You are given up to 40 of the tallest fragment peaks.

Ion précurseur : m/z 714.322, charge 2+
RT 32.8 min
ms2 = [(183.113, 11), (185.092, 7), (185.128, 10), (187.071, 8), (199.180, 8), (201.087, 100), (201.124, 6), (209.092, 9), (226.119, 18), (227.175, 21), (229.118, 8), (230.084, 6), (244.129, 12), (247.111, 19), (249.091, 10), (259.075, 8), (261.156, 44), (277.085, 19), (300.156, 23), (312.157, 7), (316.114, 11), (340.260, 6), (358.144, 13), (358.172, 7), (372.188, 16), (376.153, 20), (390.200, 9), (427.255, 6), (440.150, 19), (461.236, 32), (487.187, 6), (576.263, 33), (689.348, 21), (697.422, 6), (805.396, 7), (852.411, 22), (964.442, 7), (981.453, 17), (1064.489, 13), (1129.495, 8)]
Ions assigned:
y2 261.156
y3 390.200
y4 461.236
y5 576.263
y6 689.348
y7 852.411
y8 981.453
b2 201.087
b3 300.156
y2-NH3 244.129
y3-H2O 372.188
y9-CH4SO 1064.489
int. DA 187.071
int. EV-CO 201.124
int. EV 229.118
int. VM[Oxidation] 247.111
int. M[Oxidation]E-CO 249.091
int. M[Oxidation]E-H2O 259.075
int. M[Oxidation]E 277.085
int. DAE 316.114
int. EVM[Oxidation]-H2O 358.144
int. EVM[Oxidation] 376.153
int. M[Oxidation]EY 440.150
Top hit: AEVM[Oxidation]EYLDAENK
Reliability: 0.99
Modifications: oxidation on M4; Molecular formula: C60H94N14O24S; Theoretical neutral mass: 1426.6286 Da; Backbone bonds with an ion: 9 of 11; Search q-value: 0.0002; Taxon: Chlorobaculum tepidum; Observed mass: 1426.629 Da; Residues whose order the peaks leave open: A1-E2, N11-K12

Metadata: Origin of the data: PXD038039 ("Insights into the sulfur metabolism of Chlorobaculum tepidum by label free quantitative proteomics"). This one is from Chlorobaculum tepidum TLS. Recorded for this sample: material: extracellular sulfur globules; time: 40 hours post incubation. Protease for the digest: trypsin. Which fragmentation method? HCD.